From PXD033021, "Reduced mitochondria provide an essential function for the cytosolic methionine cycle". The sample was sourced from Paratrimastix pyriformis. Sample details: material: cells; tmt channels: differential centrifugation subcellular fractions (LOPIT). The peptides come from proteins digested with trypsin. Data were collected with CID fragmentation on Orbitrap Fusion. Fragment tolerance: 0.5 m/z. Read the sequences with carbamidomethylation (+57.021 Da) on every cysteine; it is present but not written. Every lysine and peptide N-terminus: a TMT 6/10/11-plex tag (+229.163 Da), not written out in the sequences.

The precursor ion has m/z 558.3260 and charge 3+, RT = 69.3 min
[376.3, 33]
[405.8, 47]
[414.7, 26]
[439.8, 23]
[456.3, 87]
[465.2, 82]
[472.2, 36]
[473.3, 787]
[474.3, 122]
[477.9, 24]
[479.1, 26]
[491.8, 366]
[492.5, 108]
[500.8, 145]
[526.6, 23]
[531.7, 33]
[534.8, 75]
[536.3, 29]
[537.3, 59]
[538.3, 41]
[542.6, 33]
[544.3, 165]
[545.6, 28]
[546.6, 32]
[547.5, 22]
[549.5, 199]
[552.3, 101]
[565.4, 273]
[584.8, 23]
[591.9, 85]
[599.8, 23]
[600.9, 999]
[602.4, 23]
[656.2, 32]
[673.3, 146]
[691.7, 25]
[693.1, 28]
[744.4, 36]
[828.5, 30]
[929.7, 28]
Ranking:
- AAAAAATATAEAPK | very high
Modifications: only the fixed ones | Elemental formula: C67[13C]8H127N17[15N]2O23 | Calculated monoisotopic mass: 1671.9561 Da | Share of listed intensity explained: 73% | Cleavages seen: 6 of 13 | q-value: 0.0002 | Protein match: Dynein heavy chain 17 (PAPYR_7802, A0ABQ8UEL3) | Location: 1100-1113 | Taxon: Paratrimastix pyriformis | Measured neutral mass: 1671.956 Da | Residues the ladder does not order: A1-A8
Peaks accounted for:
[376.3, 33] (y1)
[405.8, 47] (?)
[414.7, 26] (b8++)
[439.8, 23] (?)
[456.3, 87] (y2-NH3 or b9-H2O++)
[465.2, 82] (b9++)
[472.2, 36] (?)
[473.3, 787] (y2)
[474.3, 122] (y2 iso1)
[477.9, 24] (?)
[479.1, 26] (?)
[491.8, 366] (b10-H2O++)
[492.5, 108] (?)
[500.8, 145] (?)
[526.6, 23] (?)
[531.7, 33] (?)
[534.8, 75] (?)
[536.3, 29] (?)
[537.3, 59] (?)
[538.3, 41] (?)
[542.6, 33] (?)
[544.3, 165] (y3)
[545.6, 28] (?)
[546.6, 32] (?)
[547.5, 22] (?)
[549.5, 199] (?)
[552.3, 101] (precursor-H2O+++)
[565.4, 273] (b11++)
[584.8, 23] (?)
[591.9, 85] (b12-H2O++)
[599.8, 23] (?)
[600.9, 999] (b12++)
[602.4, 23] (?)
[656.2, 32] (?)
[673.3, 146] (y4)
[691.7, 25] (?)
[693.1, 28] (?)
[744.4, 36] (y5)
[828.5, 30] (?)
[929.7, 28] (?)